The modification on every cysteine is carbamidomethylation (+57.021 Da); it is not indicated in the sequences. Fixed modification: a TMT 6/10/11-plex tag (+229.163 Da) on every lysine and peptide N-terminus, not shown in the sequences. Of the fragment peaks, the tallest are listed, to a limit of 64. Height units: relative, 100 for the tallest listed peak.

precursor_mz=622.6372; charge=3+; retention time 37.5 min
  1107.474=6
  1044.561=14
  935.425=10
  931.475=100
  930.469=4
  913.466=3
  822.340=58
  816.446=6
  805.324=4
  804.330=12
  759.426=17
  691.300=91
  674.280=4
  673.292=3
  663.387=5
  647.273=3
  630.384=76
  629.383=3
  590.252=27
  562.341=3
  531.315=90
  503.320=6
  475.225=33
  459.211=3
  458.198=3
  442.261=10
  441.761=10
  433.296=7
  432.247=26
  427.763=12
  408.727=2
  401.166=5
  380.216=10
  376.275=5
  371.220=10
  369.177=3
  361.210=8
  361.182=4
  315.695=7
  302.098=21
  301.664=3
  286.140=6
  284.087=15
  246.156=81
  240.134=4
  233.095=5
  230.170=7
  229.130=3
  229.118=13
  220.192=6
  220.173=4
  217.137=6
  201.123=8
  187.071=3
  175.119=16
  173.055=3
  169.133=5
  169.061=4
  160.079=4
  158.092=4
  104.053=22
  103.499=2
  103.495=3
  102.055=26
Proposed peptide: MAVVEGDLMTDNDAR
Estimated probability: 0.99
Modifications: only the fixed ones
Share of listed intensity explained: 86%
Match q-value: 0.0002
Taxon: Oceanidesulfovibrio marinus
Neutral mass: 1864.890 Da
Stretches of unproven order: none
Peak identities:
imm E	102.055
imm M	104.053
y1-NH3+	158.092
internal-EG-H2O	169.061
internal-GD	173.055
y1+	175.119
internal-EG	187.071
internal-VE-CO	201.123
internal-VE	229.118
y2-NH3+	229.130
cleaved tag	230.170
internal-MT	233.095
y2+	246.156
internal-EGD-H2O	284.087
internal-VEG	286.140
internal-EGD	302.098
y3+	361.182
b1+	361.210
internal-VEGD	401.166
b2+	432.247
y4-NH3+	458.198
y8-H2O++	459.211
y4+	475.225
a3+	503.320
b3+	531.315
y5+	590.252
b4+	630.384
y6-H2O+	673.292
y6-NH3+	674.280
y6+	691.300
b5+	759.426
y7-H2O+	804.330
b6+	816.446
y7+	822.340
b7-H2O+	913.466
b7+	931.475
y8+	935.425
b8+	1044.561
y10+	1107.474

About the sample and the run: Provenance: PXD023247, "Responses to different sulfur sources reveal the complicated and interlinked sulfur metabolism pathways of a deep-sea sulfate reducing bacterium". The sample derives from Oceanidesulfovibrio marinus. The sample: run type: fraction series; strain: CS1; material: cells. Proteins were proteolysed with trypsin. MS instrument: Q Exactive Plus | fragmentation: HCD.